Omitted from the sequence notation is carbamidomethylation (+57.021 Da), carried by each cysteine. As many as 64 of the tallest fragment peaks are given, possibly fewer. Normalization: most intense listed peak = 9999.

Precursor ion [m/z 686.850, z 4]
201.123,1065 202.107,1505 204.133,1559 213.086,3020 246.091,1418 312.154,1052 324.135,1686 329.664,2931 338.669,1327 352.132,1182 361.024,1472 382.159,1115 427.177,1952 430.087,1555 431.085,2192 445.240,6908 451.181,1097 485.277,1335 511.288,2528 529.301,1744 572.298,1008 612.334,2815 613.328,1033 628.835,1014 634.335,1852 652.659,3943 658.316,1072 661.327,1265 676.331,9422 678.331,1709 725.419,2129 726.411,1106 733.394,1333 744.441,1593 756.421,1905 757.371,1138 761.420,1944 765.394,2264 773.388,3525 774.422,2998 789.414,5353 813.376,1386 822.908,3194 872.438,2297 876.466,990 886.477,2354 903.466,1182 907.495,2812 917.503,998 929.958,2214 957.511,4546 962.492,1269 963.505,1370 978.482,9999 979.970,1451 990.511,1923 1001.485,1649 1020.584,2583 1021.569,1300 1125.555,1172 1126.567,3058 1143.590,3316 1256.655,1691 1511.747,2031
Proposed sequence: KPTTTM[Oxidation]IPDVDCLLWAIGRDPNSK, probability 99%
Modifications: oxidation on M6
Formula: C119H194N32O38S2
Intensity explained: 62%
Cleavages seen: 13 of 23
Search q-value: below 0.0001
Taxon: Mus musculus
Order not shown by the fragments: K1-T5, C12-L13, G18-D20, P21-K24
Fragment matches:
201.123,1065 [?] 202.107,1505 [?] 204.133,1559 [?] 213.086,3020 [internal PD] 246.091,1418 [?] 312.154,1052 [internal PDV] 324.135,1686 [?] 329.664,2931 [b6-H2O²⁺] 338.669,1327 [b6²⁺] 352.132,1182 [?] 361.024,1472 [?] 382.159,1115 [?] 427.177,1952 [?] 430.087,1555 [?] 431.085,2192 [?] 445.240,6908 [y4] 451.181,1097 [internal TTTM[Oxidation]] 485.277,1335 [?] 511.288,2528 [b5-H2O] 529.301,1744 [b5] 572.298,1008 [y10²⁺] 612.334,2815 [b6-CH4SO] 613.328,1033 [?] 628.835,1014 [y11²⁺] 634.335,1852 [?] 652.659,3943 [y17³⁺] 658.316,1072 [b6-H2O] 661.327,1265 [?] 676.331,9422 [b6] 678.331,1709 [?] 725.419,2129 [b7-CH4SO] 726.411,1106 [?] 733.394,1333 [?] 744.441,1593 [?] 756.421,1905 [?] 757.371,1138 [?] 761.420,1944 [a7] 765.394,2264 [y13²⁺] 773.388,3525 [y7] 774.422,2998 [?] 789.414,5353 [b7] 813.376,1386 [?] 822.908,3194 [y14²⁺] 872.438,2297 [y15²⁺] 876.466,990 [?] 886.477,2354 [b8] 903.466,1182 [?] 907.495,2812 [?] 917.503,998 [?] 929.958,2214 [b16²⁺] 957.511,4546 [y9] 962.492,1269 [?] 963.505,1370 [?] 978.482,9999 [y17²⁺] 979.970,1451 [?] 990.511,1923 [?] 1001.485,1649 [b9] 1020.584,2583 [?] 1021.569,1300 [?] 1125.555,1172 [?] 1126.567,3058 [y10-NH3] 1143.590,3316 [y10] 1256.655,1691 [y11] 1511.747,2031 [?]

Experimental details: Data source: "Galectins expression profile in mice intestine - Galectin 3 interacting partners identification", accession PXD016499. Sample species: Mus musculus. Conditions of this sample: strain: C57BL/6; material: jejunum enterocytes. Protease used: trypsin. Fragmentation method: HCD.